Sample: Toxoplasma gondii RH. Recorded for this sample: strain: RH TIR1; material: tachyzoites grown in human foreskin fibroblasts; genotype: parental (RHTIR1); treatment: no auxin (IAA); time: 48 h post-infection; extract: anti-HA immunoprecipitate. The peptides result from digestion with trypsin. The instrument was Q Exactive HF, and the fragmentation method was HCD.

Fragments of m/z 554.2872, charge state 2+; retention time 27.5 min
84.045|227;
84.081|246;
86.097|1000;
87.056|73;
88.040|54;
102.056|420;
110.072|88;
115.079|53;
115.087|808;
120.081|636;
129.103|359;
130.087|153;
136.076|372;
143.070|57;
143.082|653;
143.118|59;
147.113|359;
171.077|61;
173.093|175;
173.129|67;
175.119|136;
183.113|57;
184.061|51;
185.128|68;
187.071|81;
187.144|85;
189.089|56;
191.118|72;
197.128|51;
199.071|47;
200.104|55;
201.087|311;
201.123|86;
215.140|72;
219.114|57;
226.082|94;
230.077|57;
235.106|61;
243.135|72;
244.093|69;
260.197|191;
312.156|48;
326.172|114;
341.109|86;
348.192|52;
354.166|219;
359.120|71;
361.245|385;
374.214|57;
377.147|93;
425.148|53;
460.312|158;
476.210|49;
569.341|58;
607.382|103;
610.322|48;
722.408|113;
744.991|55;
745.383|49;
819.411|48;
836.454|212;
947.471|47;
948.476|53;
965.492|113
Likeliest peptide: AAENDFVTLK
ID confidence: 0.99
PTMs: none
Molecular formula: C49H78N12O17
Theoretical neutral mass: 1106.5608 Da
Error: -0.8 ppm
Share of listed intensity explained: 78%
From protein: Keratin, type II cytoskeletal 2 epidermal (KRT2, P35908)
Protein positions: 277-286
Specificity: one end was not made by the enzyme
Labelled peaks:
84.045|227 = imm(E-H2O);
84.081|246 = imm(K-NH3);
86.097|1000 = imm(L/I);
87.056|73 = imm(N);
88.040|54 = imm(D);
102.056|420 = imm(E);
110.072|88 = ?;
115.079|53 = ?;
115.087|808 = a2;
120.081|636 = imm(F);
129.103|359 = y1-H2O;
130.087|153 = y1-NH3;
136.076|372 = ?;
143.070|57 = ?;
143.082|653 = b2;
143.118|59 = ?;
147.113|359 = y1;
171.077|61 = ?;
173.093|175 = int(AE-CO);
173.129|67 = int(VT-CO);
175.119|136 = ?;
183.113|57 = int(VT-H2O);
184.061|51 = ?;
185.128|68 = ?;
187.071|81 = ?;
187.144|85 = int(TL-CO);
189.089|56 = ?;
191.118|72 = ?;
197.128|51 = int(TL-H2O);
199.071|47 = ?;
200.104|55 = ?;
201.087|311 = int(AE);
201.123|86 = int(VT);
215.140|72 = int(TL);
219.114|57 = ?;
226.082|94 = int(EN-H2O);
230.077|57 = int(ND);
235.106|61 = ?;
243.135|72 = ?;
244.093|69 = int(EN);
260.197|191 = y2;
312.156|48 = ?;
326.172|114 = ?;
341.109|86 = int(END-H2O);
348.192|52 = int(FVT);
354.166|219 = ?;
359.120|71 = int(END);
361.245|385 = y3;
374.214|57 = ?;
377.147|93 = int(NDF);
425.148|53 = ?;
460.312|158 = y4;
476.210|49 = int(NDFV);
569.341|58 = ?;
607.382|103 = y5;
610.322|48 = ?;
722.408|113 = y6;
744.991|55 = ?;
745.383|49 = ?;
819.411|48 = ?;
836.454|212 = y7;
947.471|47 = ?;
948.476|53 = y8-NH3;
965.492|113 = y8